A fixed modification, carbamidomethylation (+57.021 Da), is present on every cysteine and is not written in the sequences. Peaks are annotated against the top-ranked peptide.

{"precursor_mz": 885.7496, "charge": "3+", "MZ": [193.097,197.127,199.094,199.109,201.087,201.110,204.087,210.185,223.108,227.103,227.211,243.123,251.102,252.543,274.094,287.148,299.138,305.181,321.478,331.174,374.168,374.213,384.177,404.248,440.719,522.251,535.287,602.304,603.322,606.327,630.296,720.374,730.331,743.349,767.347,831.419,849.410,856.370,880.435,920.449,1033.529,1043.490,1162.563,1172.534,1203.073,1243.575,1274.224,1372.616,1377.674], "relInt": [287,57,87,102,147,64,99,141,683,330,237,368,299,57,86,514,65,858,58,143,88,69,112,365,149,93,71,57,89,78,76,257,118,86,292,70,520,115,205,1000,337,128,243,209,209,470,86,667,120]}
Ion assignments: 305.181 (y(3) +GTK), 404.248 (y(4) +V), 535.287 (y(5) +M), 606.327 (y(6) +A), 720.374 (y(7) +N), 849.410 (y(8) +E), 920.449 (y(9) +A), 1033.529 (y(10) +L), 1162.563 (y(11) +E), 1203.073 (y(21)++), 251.102 (b(2) +YS), 223.108 (a(2)), 201.087 (int. EA), 227.103 (int. PE), 374.168 (int. PEF), 767.347 (int. PEFQQH)
Best match: YSPEFQQHLYEAELAENAMVGTK
Estimated probability: 90%
Mass error: -2.0 ppm | Explained intensity: 52% | Cleavages seen: 10 of 22 | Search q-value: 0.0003 | Protein: Protocadherin Fat 2 (FAT2, Q9NYQ8) | Protein positions: 2477-2499 | Observed mass: 2654.227 Da | Order not shown by the fragments: Y1-S2, P3-A12, G21-K23

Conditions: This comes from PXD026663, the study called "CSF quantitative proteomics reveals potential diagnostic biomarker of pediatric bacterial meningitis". The sample was taken from Homo sapiens. Sample details: material: cerebrospinal fluid. The proteins underwent trypsin digestion. Instrument | Q Exactive. Fragment peaks have been charge-reduced to 1+ wherever their charge could be determined.